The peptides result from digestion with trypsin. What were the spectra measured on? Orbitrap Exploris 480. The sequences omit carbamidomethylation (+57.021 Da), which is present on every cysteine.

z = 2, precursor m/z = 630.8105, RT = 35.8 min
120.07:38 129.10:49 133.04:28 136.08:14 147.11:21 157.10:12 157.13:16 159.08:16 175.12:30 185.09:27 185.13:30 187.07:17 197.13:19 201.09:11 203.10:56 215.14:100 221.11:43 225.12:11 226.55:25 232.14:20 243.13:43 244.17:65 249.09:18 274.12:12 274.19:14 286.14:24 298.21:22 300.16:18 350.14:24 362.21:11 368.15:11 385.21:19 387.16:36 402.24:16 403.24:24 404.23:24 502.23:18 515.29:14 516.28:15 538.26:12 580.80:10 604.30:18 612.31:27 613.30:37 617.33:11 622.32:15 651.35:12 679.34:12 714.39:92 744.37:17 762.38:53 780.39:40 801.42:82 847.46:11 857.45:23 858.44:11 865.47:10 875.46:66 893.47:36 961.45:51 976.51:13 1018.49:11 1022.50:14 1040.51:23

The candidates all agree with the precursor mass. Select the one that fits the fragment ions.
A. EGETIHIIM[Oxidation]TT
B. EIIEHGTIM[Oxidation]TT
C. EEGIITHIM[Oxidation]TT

B.

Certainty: very high
Fragment ions: 120.07 (y1 +T) | 221.11 (y2 +T) | 368.15 (y3 +M[Oxidation]) | 1018.49 (y9) | 243.13 (b2 +EI) | 622.32 (b5 +IEH) | 679.34 (b6 +G) | 780.39 (b7 +T) | 893.47 (b8 +I) | 1040.51 (b9 +M[Oxidation]) | 203.10 (y2-H2O) | 350.14 (y3-H2O) | 225.12 (b2-H2O) | 604.30 (b5-H2O) | 762.38 (b7-H2O) | 875.46 (b8-H2O) | 976.51 (b9-CH4SO) | 1022.50 (b9-H2O) | 215.14 (a2) | 651.35 (a6) | 865.47 (a8)